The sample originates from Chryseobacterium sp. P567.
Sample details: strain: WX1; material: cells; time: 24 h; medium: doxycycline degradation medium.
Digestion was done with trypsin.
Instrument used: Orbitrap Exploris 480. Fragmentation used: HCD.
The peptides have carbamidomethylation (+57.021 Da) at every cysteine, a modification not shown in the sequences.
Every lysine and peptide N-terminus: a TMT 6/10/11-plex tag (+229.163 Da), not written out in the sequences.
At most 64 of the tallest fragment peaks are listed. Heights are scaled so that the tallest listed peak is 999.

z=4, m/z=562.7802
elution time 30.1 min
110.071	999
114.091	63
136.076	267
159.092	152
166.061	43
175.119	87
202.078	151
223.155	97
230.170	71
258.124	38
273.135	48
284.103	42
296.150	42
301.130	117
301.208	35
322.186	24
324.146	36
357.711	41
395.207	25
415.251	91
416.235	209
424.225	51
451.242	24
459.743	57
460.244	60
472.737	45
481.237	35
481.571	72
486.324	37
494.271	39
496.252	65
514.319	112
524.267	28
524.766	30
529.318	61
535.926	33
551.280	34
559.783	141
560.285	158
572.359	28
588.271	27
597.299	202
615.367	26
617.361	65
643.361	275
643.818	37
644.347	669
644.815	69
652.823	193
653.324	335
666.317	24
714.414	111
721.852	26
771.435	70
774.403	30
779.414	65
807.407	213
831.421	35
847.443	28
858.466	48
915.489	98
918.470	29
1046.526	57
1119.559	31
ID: ADIDYHWAEAHTTYGRL
Confidence: very strong
Alternative assignments: none found
Modified residues: only the fixed ones; Formula: C99[13C]4H147N26[15N]O30; Mass error: +0.2 ppm; From protein: Small ribosomal subunit protein uS3 (rpsC, A0A1Z3W7F5); Measured neutral mass: 2247.092 Da; Peptide ends: one end was not made by the enzyme
Annotation:
110.071 → H immonium
114.091 → y1-H2O
136.076 → Y immonium
159.092 → W immonium
230.170 → tag ion
258.124 → internal WA
273.135 → internal YH-CO
296.150 → internal HW-CO
301.130 → internal YH
301.208 → b1
324.146 → internal HW
416.235 → b2
424.225 → y7++
459.743 → y8++
460.244 → y8++ 13C
472.737 → b6++
481.237 → y12+++
524.267 → y9++
524.766 → y9++ 13C
529.318 → b3
559.783 → y10++
560.285 → y10++ 13C
643.818 → y11-H2O++
644.347 → b4
652.823 → y11++
779.414 → a5
807.407 → b5
847.443 → y7